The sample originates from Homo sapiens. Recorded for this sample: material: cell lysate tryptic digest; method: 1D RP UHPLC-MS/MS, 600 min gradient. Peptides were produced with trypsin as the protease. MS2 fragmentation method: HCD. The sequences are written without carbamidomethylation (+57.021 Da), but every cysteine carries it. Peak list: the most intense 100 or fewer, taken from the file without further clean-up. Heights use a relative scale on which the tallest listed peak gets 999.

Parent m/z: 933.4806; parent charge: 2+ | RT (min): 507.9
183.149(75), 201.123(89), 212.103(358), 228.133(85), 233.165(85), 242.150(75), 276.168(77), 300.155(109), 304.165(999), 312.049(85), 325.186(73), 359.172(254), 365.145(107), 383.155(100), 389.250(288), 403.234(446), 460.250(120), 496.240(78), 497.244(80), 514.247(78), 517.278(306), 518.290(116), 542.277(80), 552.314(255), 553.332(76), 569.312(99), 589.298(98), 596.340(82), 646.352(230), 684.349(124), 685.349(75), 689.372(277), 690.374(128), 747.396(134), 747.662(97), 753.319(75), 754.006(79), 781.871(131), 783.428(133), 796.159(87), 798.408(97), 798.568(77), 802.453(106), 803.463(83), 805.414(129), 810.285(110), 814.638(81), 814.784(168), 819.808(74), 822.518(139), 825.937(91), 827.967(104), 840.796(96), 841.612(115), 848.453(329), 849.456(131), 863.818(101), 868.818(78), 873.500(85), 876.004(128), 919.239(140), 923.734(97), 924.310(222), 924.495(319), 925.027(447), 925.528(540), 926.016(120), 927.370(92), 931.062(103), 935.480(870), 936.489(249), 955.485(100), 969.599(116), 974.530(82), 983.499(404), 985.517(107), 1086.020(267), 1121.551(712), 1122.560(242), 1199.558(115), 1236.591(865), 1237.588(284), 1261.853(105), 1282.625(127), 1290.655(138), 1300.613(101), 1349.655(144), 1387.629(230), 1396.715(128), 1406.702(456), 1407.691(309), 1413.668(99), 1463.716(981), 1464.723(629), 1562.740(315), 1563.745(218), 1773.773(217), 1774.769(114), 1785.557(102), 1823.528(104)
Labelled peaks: {"228.133": "int. GGL", "276.168": "a2", "304.165": "b2", "389.250": "y3", "403.234": "b3", "460.250": "b4", "517.278": "b5", "518.290": "y4", "646.352": "y5", "747.396": "y6", "848.453": "y7", "849.456": "y7 isotope", "935.480": "y8", "936.489": "y8 isotope", "1121.551": "y9", "1122.560": "y9 isotope", "1236.591": "y10", "1237.588": "y10 isotope", "1349.655": "y11", "1406.702": "y12", "1463.716": "y13", "1464.723": "y13 isotope"}
Sequence: [+43.0058]-LFVGGLDWSTTQETLR
Match confidence: almost certain
Elemental formula: C83H128N22O27 | Precursor mass error: +7.9 ppm | Matched intensity: 44% | Protein: DAZ-associated protein 1 (DAZAP1, Q96EP5) | Residues: 12-27 | Taxon: Homo sapiens | Residues the ladder does not order: L1-F2, T14-R16